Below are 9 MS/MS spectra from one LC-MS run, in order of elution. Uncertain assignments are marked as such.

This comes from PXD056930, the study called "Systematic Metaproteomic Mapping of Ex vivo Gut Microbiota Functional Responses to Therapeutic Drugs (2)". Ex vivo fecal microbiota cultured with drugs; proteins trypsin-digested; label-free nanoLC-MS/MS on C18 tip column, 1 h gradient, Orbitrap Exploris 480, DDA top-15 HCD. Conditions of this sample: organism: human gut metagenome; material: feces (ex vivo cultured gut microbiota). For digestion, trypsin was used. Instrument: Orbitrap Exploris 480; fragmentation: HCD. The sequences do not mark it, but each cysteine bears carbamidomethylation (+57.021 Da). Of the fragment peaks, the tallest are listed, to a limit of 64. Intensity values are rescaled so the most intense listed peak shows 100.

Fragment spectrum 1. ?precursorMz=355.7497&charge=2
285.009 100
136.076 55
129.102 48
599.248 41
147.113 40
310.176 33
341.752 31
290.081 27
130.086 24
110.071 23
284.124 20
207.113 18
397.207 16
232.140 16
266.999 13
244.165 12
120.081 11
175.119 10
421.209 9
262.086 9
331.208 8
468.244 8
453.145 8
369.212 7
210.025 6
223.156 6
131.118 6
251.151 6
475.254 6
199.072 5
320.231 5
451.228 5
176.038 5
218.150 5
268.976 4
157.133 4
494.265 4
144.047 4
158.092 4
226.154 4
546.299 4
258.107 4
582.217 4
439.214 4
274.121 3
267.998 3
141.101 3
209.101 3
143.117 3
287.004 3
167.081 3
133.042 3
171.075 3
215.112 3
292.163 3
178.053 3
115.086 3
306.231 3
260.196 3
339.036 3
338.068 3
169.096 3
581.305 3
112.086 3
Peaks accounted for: none
Putative IDs: unidentified

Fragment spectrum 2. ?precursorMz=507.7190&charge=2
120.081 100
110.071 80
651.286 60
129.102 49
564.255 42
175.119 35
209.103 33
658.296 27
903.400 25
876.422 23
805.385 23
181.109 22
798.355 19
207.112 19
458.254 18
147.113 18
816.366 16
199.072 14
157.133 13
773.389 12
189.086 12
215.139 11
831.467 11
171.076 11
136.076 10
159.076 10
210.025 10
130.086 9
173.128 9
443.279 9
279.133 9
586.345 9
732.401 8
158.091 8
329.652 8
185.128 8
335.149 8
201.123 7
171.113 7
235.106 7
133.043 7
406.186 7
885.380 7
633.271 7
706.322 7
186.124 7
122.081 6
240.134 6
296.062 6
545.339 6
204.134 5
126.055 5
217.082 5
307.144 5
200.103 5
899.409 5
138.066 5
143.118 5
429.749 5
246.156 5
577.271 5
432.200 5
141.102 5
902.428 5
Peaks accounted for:
immonium F	120.081
immonium C(cam)	133.043
y1-NH3	158.091
y1	175.119
a2	189.086
b2-H2O	199.072
b2	217.082
y2	246.156
y3	406.186
y5	564.255
y6-H2O	633.271
y6	651.286
y7	798.355
y8	885.380
Putative IDs:
* ESFSGTCAR (prob. 0.98)
Modified residues: only the fixed ones
Monoisotopic mass: 1013.4236 Da
Precursor mass error: -0.2 ppm
Explained intensity: 34%
Backbone bonds with an ion: 7 of 8
Order not shown by the fragments: G5-T6

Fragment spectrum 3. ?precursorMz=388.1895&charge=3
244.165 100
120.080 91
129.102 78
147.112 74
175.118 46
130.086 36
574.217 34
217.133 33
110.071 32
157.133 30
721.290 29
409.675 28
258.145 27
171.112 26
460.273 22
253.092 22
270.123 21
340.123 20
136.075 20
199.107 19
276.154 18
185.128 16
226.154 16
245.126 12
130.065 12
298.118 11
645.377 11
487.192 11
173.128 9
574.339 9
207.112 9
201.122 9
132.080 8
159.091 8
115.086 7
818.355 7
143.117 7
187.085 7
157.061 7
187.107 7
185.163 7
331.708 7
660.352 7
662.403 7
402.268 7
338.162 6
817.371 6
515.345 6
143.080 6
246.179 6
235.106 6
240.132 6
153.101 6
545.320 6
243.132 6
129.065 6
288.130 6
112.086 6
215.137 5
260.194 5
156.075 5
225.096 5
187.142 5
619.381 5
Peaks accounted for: none
Putative IDs: no reliable match

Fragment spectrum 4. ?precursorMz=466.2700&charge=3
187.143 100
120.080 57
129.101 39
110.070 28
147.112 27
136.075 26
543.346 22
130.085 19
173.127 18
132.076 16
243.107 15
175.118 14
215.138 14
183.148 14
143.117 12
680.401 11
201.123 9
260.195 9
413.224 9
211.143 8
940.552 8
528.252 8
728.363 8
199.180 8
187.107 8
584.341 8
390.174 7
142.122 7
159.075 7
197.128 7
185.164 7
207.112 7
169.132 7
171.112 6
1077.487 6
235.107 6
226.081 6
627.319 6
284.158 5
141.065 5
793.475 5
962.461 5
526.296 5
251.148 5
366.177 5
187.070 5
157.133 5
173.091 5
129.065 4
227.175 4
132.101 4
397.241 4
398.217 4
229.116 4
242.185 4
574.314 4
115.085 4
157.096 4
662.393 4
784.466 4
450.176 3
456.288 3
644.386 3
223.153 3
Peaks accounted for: none
Putative IDs: not identified

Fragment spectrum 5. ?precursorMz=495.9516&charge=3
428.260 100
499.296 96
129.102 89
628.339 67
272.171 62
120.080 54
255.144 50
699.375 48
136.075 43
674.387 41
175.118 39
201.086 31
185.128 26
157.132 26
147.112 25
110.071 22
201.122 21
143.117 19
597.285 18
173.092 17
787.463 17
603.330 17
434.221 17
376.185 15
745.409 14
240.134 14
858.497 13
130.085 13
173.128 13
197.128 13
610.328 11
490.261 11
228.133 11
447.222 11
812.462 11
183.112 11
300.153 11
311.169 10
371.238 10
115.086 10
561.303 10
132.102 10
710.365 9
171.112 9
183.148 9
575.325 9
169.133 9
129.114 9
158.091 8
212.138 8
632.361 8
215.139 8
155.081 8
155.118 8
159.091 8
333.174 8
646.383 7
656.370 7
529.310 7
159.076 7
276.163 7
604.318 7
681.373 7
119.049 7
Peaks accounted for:
immonium R	129.114
y1-NH3	158.091
y1	175.118
b2-H2O	197.128
b2	215.139
y2	276.163
int. ALD	300.153
y3-H2O	371.238
y4-H2O	428.260
b4	499.296
b5-H2O	610.328
b5	628.339
b12^2	656.370
y6	674.387
b6-H2O	681.373
b6	699.375
y7	787.463
b7	812.462
y8	858.497
Putative IDs:
* ITQREALDLGLTR (prob. 0.90)
Modified residues: none
Monoisotopic mass: 1484.8311 Da
Precursor mass error: +1.3 ppm
Explained intensity: 39%
Backbone bonds with an ion: 7 of 12
Order not shown by the fragments: I1-T2, Q3-R4, D8-L11
Probably mixed in: KISWMEIYTGEK (3+), giving y1 147.112, y3 333.174, y4 434.221, y5 597.285, y6 710.365

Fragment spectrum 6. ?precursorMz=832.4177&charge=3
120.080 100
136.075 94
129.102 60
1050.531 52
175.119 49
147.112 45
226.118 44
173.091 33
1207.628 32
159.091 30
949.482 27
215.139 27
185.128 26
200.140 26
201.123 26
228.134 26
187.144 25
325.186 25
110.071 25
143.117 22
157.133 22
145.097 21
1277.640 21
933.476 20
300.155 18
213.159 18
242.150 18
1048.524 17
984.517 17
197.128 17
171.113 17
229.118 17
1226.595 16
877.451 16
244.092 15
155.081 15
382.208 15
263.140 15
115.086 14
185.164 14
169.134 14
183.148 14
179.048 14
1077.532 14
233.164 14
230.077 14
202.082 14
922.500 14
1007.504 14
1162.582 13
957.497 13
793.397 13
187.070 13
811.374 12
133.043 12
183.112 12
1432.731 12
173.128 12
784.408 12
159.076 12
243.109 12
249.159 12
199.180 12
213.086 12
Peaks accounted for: none
Putative IDs: none found

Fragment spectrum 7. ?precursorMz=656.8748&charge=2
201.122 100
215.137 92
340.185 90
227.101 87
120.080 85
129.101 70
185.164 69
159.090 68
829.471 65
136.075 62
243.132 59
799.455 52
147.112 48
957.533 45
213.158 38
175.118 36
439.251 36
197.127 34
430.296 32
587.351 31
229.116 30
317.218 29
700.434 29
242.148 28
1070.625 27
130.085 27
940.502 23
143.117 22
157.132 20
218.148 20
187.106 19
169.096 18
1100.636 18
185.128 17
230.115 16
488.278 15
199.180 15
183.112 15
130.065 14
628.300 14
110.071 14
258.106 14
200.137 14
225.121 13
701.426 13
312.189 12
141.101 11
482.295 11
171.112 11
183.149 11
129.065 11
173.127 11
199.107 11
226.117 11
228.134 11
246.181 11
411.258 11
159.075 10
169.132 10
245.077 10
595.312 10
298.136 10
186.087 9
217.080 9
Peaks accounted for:
y1	175.118
a2	215.137
b2-H2O	225.121
b2	243.132
y4	488.278
y5	587.351
b5-H2O	595.312
y6	700.434
y7	829.471
y8-NH3	940.502
y8	957.533
y9	1070.625
Putative IDs:
* ELLQEIVEIAR (prob. 0.99)
Modified residues: none
Monoisotopic mass: 1311.7398 Da
Precursor mass error: -3.6 ppm
Explained intensity: 24%
Backbone bonds with an ion: 7 of 10
Order not shown by the fragments: E1-L2, E8-A10

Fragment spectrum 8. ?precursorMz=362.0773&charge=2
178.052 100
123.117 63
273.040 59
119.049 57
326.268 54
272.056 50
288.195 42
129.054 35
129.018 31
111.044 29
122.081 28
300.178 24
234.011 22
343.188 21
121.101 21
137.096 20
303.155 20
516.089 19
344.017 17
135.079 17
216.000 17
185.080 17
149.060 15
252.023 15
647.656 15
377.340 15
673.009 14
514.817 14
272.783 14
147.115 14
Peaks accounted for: none
Putative IDs: none found

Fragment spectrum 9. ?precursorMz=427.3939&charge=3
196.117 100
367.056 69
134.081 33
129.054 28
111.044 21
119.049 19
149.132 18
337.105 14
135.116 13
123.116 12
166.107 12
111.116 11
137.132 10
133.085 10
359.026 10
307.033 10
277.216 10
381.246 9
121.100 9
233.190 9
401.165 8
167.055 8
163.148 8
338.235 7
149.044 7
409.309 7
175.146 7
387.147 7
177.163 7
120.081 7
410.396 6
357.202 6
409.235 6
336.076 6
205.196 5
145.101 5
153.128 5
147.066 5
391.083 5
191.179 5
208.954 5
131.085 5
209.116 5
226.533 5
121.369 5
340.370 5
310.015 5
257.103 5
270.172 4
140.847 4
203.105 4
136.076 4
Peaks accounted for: none
Putative IDs: unidentified